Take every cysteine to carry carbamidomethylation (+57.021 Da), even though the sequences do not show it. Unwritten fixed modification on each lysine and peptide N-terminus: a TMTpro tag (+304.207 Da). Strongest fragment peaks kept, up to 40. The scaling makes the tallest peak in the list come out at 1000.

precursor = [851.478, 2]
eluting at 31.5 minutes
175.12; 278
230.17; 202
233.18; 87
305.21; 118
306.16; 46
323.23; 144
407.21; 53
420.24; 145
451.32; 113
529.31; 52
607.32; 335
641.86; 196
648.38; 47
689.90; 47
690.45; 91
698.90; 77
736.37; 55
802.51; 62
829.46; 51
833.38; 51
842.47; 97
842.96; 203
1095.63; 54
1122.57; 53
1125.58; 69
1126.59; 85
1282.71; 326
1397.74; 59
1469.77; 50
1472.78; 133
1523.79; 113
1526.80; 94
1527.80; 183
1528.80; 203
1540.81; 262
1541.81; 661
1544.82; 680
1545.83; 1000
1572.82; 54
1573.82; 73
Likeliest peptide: DKNESLTMR (0.99)
Modifications: only the fixed ones | Molecular formula: C59[13C]14H126N16[15N]4O23S | Calculated mass: 1700.9377 Da | Explained intensity: 32% | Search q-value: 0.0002 | Source protein: Nuclear mitotic apparatus protein 1 (NUMA1, Q14980) | Order not fixed by the main ion series: K2-N3, S5-L6
Marked peaks:
607.32  y5
1282.71  y8
175.12  y1
842.96  parent-17^2+
641.86  y8^2+
420.24  b1
305.21  cleaved tag
842.47  parent-18^2+
698.90  b7^2+
736.37  y6
1095.63  b4
407.21  y3
833.38  y7-17
689.90  b7-18^2+
648.38  b6^2+
306.16  y2

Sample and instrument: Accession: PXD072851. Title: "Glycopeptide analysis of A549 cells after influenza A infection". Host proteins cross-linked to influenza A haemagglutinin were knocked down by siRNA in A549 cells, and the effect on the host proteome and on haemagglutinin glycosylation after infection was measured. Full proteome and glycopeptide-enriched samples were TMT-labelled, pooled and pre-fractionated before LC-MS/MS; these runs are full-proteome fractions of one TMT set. Recorded for this sample: organism: Homo sapiens; influenza A virus; strain: A549; material: cells; fraction: F14. Protein digestion was performed with trypsin. The fragmentation method was HCD.